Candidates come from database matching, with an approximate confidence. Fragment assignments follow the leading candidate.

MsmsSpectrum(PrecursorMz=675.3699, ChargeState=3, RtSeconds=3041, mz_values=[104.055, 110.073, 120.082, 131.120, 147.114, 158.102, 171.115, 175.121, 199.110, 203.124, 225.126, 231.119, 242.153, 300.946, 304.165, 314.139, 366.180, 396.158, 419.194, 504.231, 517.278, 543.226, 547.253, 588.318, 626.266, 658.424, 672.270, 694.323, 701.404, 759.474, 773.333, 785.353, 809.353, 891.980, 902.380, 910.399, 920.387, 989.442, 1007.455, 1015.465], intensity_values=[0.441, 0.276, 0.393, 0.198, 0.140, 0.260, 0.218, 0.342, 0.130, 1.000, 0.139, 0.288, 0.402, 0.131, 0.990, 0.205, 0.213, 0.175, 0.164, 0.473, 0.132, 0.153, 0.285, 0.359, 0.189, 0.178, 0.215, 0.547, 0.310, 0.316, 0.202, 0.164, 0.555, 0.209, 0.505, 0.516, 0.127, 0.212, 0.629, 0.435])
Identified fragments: 147.114 -> y1 +K; 658.424 -> y6; 759.474 -> y7 +T; 891.980 -> y16(2+); 242.153 -> b2 +IQ; 304.165 -> b5(2+) +VEH; 225.126 -> b2-NH3; 366.180 -> int. VEH; 104.055 -> M immonium; 110.073 -> H immonium
Proposed peptide: IQVEHPVSEM[Oxidation]VTGLDLIK (high, 90%)
PTMs: oxidation on M10; Formula: C89H150N22O29S; Theoretical neutral mass: 2023.0660 Da; Share of listed intensity explained: 26%; Bond coverage: 5 of 17; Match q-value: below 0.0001
Apparently also in the isolation window: MVEEHFELPTDFQDER, charge 3, m/z 674.64; its peaks: 175.121 -> y1; 231.119 -> b2; 419.194 -> y3; 547.253 -> y4; 626.266 -> b5; 694.323 -> y5; 773.333 -> b6; 809.353 -> y6; 902.380 -> b7; 910.399 -> y7; 1007.455 -> y8; 1015.465 -> b8

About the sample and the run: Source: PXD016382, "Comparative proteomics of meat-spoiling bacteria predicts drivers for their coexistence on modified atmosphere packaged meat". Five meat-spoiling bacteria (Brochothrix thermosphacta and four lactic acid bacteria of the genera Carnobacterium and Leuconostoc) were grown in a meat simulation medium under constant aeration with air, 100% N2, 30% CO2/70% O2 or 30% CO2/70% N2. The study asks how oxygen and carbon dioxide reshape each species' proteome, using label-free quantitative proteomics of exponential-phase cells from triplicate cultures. Sample details: material: bacterial cells; medium: meat simulation medium; time: exponential growth phase. The proteins were cleaved with trypsin. Spectra were recorded on Q Exactive HF-X using HCD fragmentation.